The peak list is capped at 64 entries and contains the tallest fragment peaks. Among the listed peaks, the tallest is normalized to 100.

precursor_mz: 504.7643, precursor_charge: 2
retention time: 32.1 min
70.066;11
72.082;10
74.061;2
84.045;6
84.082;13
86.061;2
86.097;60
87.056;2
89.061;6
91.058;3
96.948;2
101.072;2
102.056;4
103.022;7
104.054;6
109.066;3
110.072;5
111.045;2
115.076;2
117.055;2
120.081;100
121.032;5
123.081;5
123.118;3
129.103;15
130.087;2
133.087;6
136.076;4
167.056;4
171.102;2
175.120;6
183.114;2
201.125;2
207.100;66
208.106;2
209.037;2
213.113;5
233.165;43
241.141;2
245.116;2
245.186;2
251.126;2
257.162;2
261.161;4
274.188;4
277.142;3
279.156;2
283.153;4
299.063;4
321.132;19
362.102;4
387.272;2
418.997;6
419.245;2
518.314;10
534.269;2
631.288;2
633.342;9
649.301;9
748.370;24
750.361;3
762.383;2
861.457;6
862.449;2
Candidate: FLDDMLRV
Estimated confidence: 90%
Modifications: none
Error: +3.0 ppm
Intensity explained: 52%
Bond coverage: 6 of 7
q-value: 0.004
Observed mass: 1007.514 Da
Residues whose order the peaks leave open: R7-V8
Explained peaks: 72.082: imm(V) | 86.097: imm(L/I) | 104.054: imm(M) | 120.081: imm(F) | 233.165: a2 | 257.162: y2-NH3 | 261.161: b2 | 274.188: y2 | 362.102: DDM internal | 387.272: y3 | 518.314: y4 | 633.342: y5 | 748.370: y6 | 861.457: y7

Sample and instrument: This one is from Nitrospira moscoviensis. The sample: strain: M-1; genome: NZ_CP011801.1; material: cells; medium: NOB mineral salts medium with nitrite; setting: membrane bioreactor, steady state; extract: membrane protein fraction (DDM solubilised). enzyme=trypsin. The instrument used was Q Exactive.